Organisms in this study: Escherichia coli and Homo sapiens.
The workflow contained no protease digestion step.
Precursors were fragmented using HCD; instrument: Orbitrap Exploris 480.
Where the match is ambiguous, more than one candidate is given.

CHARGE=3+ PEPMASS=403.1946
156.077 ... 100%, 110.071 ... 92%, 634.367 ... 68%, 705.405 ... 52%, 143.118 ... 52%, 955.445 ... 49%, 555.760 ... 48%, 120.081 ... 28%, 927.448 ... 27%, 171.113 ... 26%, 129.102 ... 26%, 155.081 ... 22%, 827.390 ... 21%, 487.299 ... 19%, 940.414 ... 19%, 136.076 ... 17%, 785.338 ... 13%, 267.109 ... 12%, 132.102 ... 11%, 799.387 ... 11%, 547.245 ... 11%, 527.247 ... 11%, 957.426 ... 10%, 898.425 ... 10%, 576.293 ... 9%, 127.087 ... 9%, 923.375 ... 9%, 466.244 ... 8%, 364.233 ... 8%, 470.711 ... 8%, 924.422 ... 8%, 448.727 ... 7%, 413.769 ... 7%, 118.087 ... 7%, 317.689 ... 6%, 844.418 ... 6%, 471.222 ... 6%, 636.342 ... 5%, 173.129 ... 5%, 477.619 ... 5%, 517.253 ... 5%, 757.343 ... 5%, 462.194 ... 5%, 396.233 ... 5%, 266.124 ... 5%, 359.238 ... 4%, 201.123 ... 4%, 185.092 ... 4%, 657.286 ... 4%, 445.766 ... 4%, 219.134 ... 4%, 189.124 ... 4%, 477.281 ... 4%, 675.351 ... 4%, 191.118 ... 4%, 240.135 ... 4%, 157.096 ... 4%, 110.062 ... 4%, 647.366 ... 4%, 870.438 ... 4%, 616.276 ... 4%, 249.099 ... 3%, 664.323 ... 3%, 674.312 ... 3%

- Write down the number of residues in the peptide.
  Residues: 10.

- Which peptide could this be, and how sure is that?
  PGLSCRFYQH (prob. 99%)

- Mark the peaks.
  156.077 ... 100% y1, 110.071 ... 92% imm. H, 634.367 ... 68% unassigned, 705.405 ... 52% unassigned, 143.118 ... 52% internal GL-28, 955.445 ... 49% unassigned, 555.760 ... 48% y9^2, 120.081 ... 28% imm. F, 927.448 ... 27% unassigned, 171.113 ... 26% internal GL, 129.102 ... 26% unassigned, 155.081 ... 22% b2, 827.390 ... 21% unassigned, 487.299 ... 19% unassigned, 940.414 ... 19% y7, 136.076 ... 17% imm. Y, 785.338 ... 13% unassigned, 267.109 ... 12% y2-17, 132.102 ... 11% unassigned, 799.387 ... 11% unassigned, 547.245 ... 11% y9-17^2, 527.247 ... 11% y8^2, 957.426 ... 10% unassigned, 898.425 ... 10% unassigned, 576.293 ... 9% unassigned, 127.087 ... 9% a2, 923.375 ... 9% y7-17, 466.244 ... 8% unassigned, 364.233 ... 8% unassigned, 470.711 ... 8% y7^2, 924.422 ... 8% b8, 448.727 ... 7% unassigned, 413.769 ... 7% unassigned, 118.087 ... 7% unassigned, 317.689 ... 6% unassigned, 844.418 ... 6% unassigned, 471.222 ... 6% unassigned, 636.342 ... 5% unassigned, 173.129 ... 5% internal LS-28, 477.619 ... 5% unassigned, 517.253 ... 5% unassigned, 757.343 ... 5% unassigned, 462.194 ... 5% y7-17^2, 396.233 ... 5% unassigned, 266.124 ... 5% y2-18, 359.238 ... 4% unassigned, 201.123 ... 4% internal LS, 185.092 ... 4% unassigned, 657.286 ... 4% unassigned, 445.766 ... 4% unassigned, 219.134 ... 4% unassigned, 189.124 ... 4% unassigned, 477.281 ... 4% unassigned, 675.351 ... 4% unassigned, 191.118 ... 4% unassigned, 240.135 ... 4% unassigned, 157.096 ... 4% unassigned, 110.062 ... 4% unassigned, 647.366 ... 4% unassigned, 870.438 ... 4% unassigned, 616.276 ... 4% unassigned, 249.099 ... 3% unassigned, 664.323 ... 3% unassigned, 674.312 ... 3% unassigned